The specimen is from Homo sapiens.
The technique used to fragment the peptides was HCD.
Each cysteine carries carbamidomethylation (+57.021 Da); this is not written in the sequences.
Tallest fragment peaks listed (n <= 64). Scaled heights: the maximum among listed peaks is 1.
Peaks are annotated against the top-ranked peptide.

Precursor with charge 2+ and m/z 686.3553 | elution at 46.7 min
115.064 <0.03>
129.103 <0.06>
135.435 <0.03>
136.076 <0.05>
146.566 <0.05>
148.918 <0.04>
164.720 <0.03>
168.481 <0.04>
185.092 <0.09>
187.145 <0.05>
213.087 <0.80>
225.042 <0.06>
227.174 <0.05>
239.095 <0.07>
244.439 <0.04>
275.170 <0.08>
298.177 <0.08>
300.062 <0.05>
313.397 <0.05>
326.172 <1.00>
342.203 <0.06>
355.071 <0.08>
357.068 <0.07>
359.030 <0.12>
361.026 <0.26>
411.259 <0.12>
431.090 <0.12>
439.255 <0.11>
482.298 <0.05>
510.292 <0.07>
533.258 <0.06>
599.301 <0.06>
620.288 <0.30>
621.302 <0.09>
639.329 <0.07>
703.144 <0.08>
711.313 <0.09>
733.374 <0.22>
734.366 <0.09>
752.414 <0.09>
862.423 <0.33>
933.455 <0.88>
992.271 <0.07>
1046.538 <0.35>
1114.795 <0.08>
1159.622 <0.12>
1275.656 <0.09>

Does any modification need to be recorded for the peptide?
No, none.

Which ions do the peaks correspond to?
275.170 [y2], 533.258 [y4], 620.288 [y5], 733.374 [y6], 862.423 [y7], 933.455 [y8], 1046.538 [y9], 1159.622 [y10], 213.087 [b2], 326.172 [b3], 439.255 [b4], 510.292 [b5], 639.329 [b6], 752.414 [b7], 129.103 [y1-H2O], 185.092 [a2], 298.177 [a3], 411.259 [a4], 482.298 [a5], 227.174 [internal LL], 342.203 [internal DLL]

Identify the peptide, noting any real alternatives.
PDLLAELSEEQK, 99%

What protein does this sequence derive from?
SH2 domain-containing protein 4A (SH2D4A, Q9H788), residues 13 to 24.

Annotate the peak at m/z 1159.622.
m/z: 1159.622 | Ion: y10 | Description: the last 10 residues (LLAELSEEQK), charge 1+

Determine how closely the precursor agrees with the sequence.
Expected m/z 686.3537; deviation +2.3 ppm.

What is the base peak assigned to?
The peak at m/z 326.172 belongs to b3, i.e. the first 3 residues (PDL), charge 1+.